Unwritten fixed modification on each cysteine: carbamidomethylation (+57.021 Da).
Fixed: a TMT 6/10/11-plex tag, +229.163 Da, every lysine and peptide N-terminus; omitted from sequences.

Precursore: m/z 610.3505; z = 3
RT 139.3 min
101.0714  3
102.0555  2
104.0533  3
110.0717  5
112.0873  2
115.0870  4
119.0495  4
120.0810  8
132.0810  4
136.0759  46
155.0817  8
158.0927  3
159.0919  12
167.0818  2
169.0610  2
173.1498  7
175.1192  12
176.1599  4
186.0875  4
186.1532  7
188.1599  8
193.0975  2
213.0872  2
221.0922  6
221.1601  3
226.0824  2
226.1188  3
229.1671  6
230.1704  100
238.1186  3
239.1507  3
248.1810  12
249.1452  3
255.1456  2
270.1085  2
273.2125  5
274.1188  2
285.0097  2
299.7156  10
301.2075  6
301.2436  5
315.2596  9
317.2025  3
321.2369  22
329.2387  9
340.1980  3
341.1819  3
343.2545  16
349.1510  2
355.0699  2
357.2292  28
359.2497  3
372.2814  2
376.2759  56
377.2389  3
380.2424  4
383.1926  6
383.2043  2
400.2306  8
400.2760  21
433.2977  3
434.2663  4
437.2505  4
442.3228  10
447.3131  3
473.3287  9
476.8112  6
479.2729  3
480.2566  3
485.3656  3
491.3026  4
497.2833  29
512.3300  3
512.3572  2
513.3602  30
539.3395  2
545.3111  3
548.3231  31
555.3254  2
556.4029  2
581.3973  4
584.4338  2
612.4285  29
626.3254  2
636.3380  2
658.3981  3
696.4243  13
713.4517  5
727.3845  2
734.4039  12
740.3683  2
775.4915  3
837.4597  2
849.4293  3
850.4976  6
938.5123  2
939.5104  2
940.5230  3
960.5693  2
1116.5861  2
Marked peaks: imm(R-NH3) at 112.0873; imm(W) at 159.0919; tag ion at 230.1704; internal-DPG at 270.1085; b3^2 at 299.7156; a1 at 315.2596; b1 at 343.2545; b4^2 at 357.2292; y1-NH3 at 359.2497; y1 at 376.2759; internal-DPGI at 383.1926; b6^2 at 434.2663; b2 at 442.3228; y2 at 491.3026; y3 at 548.3231; b3-NH3 at 581.3973; b4-NH3 at 696.4243; b4 at 713.4517; b11^2 at 727.3845; y4 at 734.4039; y5 at 849.4293; b6-NH3 at 850.4976; y8 at 1116.5861
Hits:
1) IVRDPGIDWGDK 99%
Mods: only the fixed ones
Mass error: +2.6 ppm
Share of listed intensity explained: 43%
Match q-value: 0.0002
Protein: Uncharacterized protein (EMIHUDRAFT_237243, R1EYP9)
Residues: 46-57
Organism: Emiliania huxleyi
Further peaks fit a co-eluting peptide: VALVYGQMNEPPGAR/3 at m/z 611.00, with y1 at 175.1192; y4 at 400.2306; b2 at 400.2760; y5 at 497.2833; b3 at 513.3602; b4 at 612.4285; y6 at 626.3254; y7 at 740.3683; b5 at 775.4915; b7 at 960.5693

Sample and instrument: The analysed material came from Emiliania huxleyi. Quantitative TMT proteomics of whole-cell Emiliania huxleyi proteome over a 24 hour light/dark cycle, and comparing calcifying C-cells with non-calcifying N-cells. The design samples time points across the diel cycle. Cells sonicated in SDS buffer, FASP/on-filter tryptic digest, TMT labelling, C18 desalting; nanoLC (EASY-nLC 1000, C18, 4 h gradient) on Q Exactive HF. Peptides were produced with trypsin as the protease. Acquisition: HCD on Q Exactive HF.